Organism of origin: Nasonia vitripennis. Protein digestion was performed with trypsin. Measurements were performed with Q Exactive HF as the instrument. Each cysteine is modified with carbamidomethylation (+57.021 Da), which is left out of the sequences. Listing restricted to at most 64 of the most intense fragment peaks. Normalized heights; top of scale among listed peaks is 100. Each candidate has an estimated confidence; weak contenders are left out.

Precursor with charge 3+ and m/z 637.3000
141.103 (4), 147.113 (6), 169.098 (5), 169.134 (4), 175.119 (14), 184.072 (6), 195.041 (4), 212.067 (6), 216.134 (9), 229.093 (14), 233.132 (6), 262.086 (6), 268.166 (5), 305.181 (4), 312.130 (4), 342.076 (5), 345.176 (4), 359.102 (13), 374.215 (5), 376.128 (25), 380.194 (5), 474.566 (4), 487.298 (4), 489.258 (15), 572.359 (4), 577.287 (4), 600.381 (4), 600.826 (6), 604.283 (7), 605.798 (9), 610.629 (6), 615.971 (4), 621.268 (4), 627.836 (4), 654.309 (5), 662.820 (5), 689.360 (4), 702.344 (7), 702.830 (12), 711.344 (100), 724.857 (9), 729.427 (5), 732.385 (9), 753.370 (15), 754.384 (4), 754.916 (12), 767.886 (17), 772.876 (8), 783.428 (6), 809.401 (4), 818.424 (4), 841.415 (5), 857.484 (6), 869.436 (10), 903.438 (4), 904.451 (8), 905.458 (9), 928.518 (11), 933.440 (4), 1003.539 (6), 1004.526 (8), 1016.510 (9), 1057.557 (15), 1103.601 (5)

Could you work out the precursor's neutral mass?
M = (m/z − 1.00728) × 3 = 1908.878 Da.

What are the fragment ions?
mz,ion
175.119,y1
489.258,y3
604.283,y4
732.385,y5
869.436,y6
1016.510,y7
577.287,y8^2
605.798,y9^2
662.820,y10^2
711.344,y11^2
767.886,y12^2
841.415,y13^2
229.093,b2
376.128,b3
654.309,y10-17^2
702.344,y11-18^2
702.830,y11-17^2
809.401,y13-64^2
212.067,b2-17
312.130,b3-64
359.102,b3-17
615.971,parent-64^3
262.086,NM[Oxidation] internal

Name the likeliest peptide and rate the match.
NNM[Oxidation]IPNGHFHKDWQR
P(correct): 99%